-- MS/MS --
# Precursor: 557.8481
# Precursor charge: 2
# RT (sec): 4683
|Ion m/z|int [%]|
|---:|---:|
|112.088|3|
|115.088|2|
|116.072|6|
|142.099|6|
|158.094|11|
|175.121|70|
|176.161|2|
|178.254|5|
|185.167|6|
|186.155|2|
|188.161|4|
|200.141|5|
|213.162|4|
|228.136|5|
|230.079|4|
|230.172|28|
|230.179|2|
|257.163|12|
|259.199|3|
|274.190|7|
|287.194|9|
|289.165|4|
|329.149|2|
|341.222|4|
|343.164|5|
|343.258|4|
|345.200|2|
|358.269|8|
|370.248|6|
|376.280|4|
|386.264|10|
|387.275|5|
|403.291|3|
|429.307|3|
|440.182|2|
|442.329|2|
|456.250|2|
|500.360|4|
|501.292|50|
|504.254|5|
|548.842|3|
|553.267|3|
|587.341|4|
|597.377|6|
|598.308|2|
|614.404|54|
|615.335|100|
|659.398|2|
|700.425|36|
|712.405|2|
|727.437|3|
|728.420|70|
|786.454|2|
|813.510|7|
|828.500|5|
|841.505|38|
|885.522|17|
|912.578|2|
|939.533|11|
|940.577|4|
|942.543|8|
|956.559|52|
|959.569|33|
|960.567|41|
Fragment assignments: R-NH3 immonium (112.088) | y1-NH3 (158.094) | y1 (175.121) | LV-CO internal (185.167) | NI-CO internal (200.141) | LV internal (213.162) | NI internal (228.136) | DN internal (230.079) | whole tag (230.172) | y2-NH3 (257.163) | a1 (259.199) | y2 (274.190) | b1 (287.194) | VDN internal (329.149) | NIL internal (341.222) | DNI internal (343.164) | a2 (358.269) | y3-NH3 (370.248) | b2 (386.264) | y3 (387.275) | DNIL internal (456.250) | y4 (500.360) | b3 (501.292) | precursor-H2O^2 (548.842) | a4 (587.341) | y5-NH3 (597.377) | b4-NH3 (598.308) | y5 (614.404) | b4 (615.335) | a5 (700.425) | y6-NH3 (712.405) | b5 (728.420) | a6 (813.510) | y7 (828.500) | b6 (841.505) | a7 (912.578) | b7 (940.577)
Suggested sequence: [TMT6plex]-GVDNILVR (prob. 99%)
Modified residues: a TMT 6/10/11-plex tag on the N-terminus
Molecular formula: C46[13C]4H88N13[15N]O14
Theoretical neutral mass: 1113.6709 Da
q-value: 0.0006
Protein: GTP diphosphokinase (Dhaf_3609, B8FQT9)
Position in protein: 582-589
Protein's organism: Desulfitobacterium hafniense
Neutral mass: 1113.682 Da

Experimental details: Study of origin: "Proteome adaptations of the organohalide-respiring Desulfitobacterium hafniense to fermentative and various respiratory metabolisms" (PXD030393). Sample origin: Desulfitobacterium hafniense DCB-2. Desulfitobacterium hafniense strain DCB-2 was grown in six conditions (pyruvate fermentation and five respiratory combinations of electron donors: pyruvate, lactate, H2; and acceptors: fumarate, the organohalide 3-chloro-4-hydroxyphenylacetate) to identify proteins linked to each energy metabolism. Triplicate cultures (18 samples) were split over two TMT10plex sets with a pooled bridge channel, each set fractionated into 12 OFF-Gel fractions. Peptides were generated by digestion with trypsin. Instrument: Orbitrap Fusion Lumos, HCD.